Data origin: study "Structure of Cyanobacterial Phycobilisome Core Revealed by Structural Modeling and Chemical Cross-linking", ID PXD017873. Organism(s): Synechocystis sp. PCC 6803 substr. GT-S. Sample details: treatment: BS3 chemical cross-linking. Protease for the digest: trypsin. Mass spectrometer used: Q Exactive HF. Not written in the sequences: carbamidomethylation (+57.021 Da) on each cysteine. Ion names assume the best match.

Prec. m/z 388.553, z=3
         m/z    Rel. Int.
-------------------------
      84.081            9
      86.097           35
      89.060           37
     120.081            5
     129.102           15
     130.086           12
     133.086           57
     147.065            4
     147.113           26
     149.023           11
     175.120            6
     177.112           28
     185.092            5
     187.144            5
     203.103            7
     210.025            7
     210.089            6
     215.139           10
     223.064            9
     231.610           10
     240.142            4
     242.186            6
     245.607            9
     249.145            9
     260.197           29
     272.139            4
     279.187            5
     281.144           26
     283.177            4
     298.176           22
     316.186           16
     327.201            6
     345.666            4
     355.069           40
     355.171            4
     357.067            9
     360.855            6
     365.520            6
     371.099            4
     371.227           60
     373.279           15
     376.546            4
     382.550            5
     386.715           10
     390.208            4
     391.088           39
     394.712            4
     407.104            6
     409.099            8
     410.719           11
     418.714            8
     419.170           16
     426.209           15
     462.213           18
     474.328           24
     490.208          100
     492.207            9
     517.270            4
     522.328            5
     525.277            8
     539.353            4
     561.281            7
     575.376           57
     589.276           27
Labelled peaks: [(147.113, "y1 +K"), (260.197, "y2 +I"), (373.279, "y3 +L"), (187.144, "y3²⁺"), (474.328, "y4 +T"), (575.376, "y5 +T"), (419.170, "b3 +M[Oxidation]RD"), (210.089, "b3²⁺"), (490.208, "b4 +A"), (245.607, "b4²⁺"), (589.276, "b5 +V"), (345.666, "b6²⁺ +T"), (129.102, "y1-H2O"), (130.086, "y1-NH3"), (242.186, "y2-H2O"), (279.187, "y5-H2O²⁺"), (355.171, "b3-CH4SO"), (426.209, "b4-CH4SO"), (525.277, "b5-CH4SO"), (462.213, "a4"), (561.281, "a5"), (382.550, "parent-H2O³⁺"), (298.176, "internal TTL-H2O"), (316.186, "internal TTL"), (84.081, "immonium K-NH3"), (86.097, "immonium L/I")]
Possible peptides:
* M[Oxidation]RDAVTTLIK (confidence 99%)
Calculated monoisotopic mass: 1162.6380 Da; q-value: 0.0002; Organism: Synechocystis sp.; Measured neutral mass: 1162.637 Da; Order taken from the database: M1-D3